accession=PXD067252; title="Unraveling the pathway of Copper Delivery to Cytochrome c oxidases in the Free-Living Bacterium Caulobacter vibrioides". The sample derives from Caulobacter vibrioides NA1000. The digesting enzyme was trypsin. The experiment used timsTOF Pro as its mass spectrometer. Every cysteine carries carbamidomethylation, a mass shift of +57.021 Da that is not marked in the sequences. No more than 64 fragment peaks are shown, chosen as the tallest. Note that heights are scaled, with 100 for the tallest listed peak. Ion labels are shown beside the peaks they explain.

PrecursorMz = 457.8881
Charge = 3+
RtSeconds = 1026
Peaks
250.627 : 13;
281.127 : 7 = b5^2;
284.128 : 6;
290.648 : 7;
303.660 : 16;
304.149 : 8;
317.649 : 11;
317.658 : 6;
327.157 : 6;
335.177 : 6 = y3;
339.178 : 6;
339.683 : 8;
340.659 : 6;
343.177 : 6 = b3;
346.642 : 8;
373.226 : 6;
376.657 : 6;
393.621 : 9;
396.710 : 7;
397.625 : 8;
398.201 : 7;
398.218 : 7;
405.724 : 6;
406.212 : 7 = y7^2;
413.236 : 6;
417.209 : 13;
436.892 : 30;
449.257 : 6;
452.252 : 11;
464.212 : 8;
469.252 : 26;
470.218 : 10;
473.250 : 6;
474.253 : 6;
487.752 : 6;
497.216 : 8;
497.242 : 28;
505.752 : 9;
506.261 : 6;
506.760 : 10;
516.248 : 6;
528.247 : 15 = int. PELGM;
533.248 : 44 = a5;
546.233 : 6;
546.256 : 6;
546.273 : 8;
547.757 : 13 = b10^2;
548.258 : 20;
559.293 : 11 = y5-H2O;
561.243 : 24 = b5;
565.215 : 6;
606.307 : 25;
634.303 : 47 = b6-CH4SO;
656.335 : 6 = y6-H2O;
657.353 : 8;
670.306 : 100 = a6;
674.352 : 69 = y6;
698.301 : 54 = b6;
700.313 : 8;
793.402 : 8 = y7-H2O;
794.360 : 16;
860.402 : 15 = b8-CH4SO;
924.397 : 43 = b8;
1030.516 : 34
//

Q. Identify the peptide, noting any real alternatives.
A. GREM[Oxidation]AHPELGMK
P(correct): 99%
Runners-up: nothing close

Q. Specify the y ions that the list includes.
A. y3, y6 and y7.

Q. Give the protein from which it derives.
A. Translation initiation factor IF-3 (infC, B8H312), residues 129 to 140.

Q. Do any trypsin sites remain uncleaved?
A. 1 skipped, after R2.

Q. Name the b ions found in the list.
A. b3, b5, b6, b8 and b10.